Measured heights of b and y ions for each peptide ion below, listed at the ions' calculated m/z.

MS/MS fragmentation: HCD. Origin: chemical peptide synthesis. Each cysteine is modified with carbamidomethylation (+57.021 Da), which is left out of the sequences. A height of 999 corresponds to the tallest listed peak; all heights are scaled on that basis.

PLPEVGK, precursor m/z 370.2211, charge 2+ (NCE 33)
147.113; 140 <y(1)>
204.134; 390 <y(2)>
211.144; 280 <b(2)>
265.153; 180 <y(5)++>
303.203; 869 <y(3)>
432.245; 150 <y(4)>
437.239; 10 <b(4)>
529.298; 999 <y(5)>
642.382; 90 <y(6)>

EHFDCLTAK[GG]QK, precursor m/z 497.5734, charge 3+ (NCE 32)
147.113; 70 <y(1)>
267.109; 350 <b(2)>
275.171; 220 <y(2)>
294.677; 40 <y(4)++>
345.121; 50 <b(5)++>
345.201; 50 <y(5)++>
414.177; 160 <b(3)>
452.187; 40 <b(7)++>
517.309; 539 <y(3)>
529.204; 280 <b(4)>
588.346; 919 <y(4)>
689.235; 819 <b(5)>
689.394; 999 <y(5)>
802.319; 190 <b(6)>
802.478; 40 <y(6)>
903.367; 30 <b(7)>
974.404; 10 <b(8)>

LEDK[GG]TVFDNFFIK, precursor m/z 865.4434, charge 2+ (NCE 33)
147.113; 250 <y(1)>
243.134; 210 <b(2)>
260.197; 260 <y(2)>
407.265; 290 <y(3)>
554.334; 140 <y(4)>
600.299; 160 <b(4)>
662.314; 40 <b(10)++>
668.377; 350 <y(5)>
686.867; 130 <y(10)++>
701.346; 110 <b(5)>
744.380; 80 <y(11)++>
783.404; 370 <y(6)>
800.415; 120 <b(6)>
930.472; 999 <y(7)>
947.483; 60 <b(7)>
1029.540; 689 <y(8)>
1062.510; 40 <b(8)>
1130.588; 999 <y(9)>
1176.553; 40 <b(9)>
1323.622; 70 <b(10)>
1372.726; 90 <y(10)>
1470.690; 50 <b(11)>
1487.753; 130 <y(11)>
1616.796; 20 <y(12)>

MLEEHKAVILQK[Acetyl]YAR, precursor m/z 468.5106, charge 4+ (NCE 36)
175.119; 450 <y(1)>
205.113; 30 <y(3)++>
245.132; 190 <b(2)>
246.156; 430 <y(2)>
290.166; 50 <y(4)++>
374.174; 80 <b(3)>
409.219; 999 <y(3)>
420.208; 80 <b(7)++>
469.742; 70 <b(8)++>
526.284; 50 <b(9)++>
579.325; 819 <y(4)>
640.276; 80 <b(5)>
707.383; 340 <y(5)>
768.371; 90 <b(6)>
820.468; 120 <y(6)>
839.408; 130 <b(7)>
933.552; 20 <y(7)>
938.476; 140 <b(8)>
1051.560; 100 <b(9)>
1164.645; 30 <b(10)>

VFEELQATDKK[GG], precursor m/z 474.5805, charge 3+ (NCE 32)
247.144; 549 <b(2)>
261.156; 310 <y(1)>
376.187; 150 <b(3)>
389.251; 420 <y(2)>
504.278; 420 <y(3)>
505.229; 280 <b(4)>
605.325; 669 <y(4)>
618.313; 180 <b(5)>
676.362; 999 <y(5)>
804.421; 210 <y(6)>
917.505; 200 <y(7)>
1046.548; 130 <y(8)>

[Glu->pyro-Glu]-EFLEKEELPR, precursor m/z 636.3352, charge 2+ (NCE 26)
175.119; 70 <y(1)>
259.108; 30 <b(2)>
272.172; 420 <y(2)>
372.192; 390 <b(3)>
385.256; 330 <y(3)>
386.222; 420 <y(6)++>
450.743; 230 <y(7)++>
501.234; 90 <b(4)>
507.285; 280 <y(8)++>
514.298; 400 <y(4)>
580.819; 20 <y(9)++>
643.341; 999 <y(5)>
758.372; 160 <b(6)>
771.436; 529 <y(6)>
887.415; 120 <b(7)>
900.479; 240 <y(7)>
1000.499; 110 <b(8)>
1013.563; 20 <y(8)>
1097.551; 20 <b(9)>

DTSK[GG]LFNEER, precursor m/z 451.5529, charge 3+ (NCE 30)
175.119; 160 <y(1)>
217.082; 10 <b(2)>
274.127; 10 <y(4)++>
304.162; 240 <y(2)>
347.661; 50 <y(5)++>
433.204; 240 <y(3)>
546.252; 270 <b(4)>
547.247; 999 <y(4)>
659.336; 400 <b(5)>
694.315; 500 <y(5)>
806.404; 40 <b(6)>
807.400; 80 <y(6)>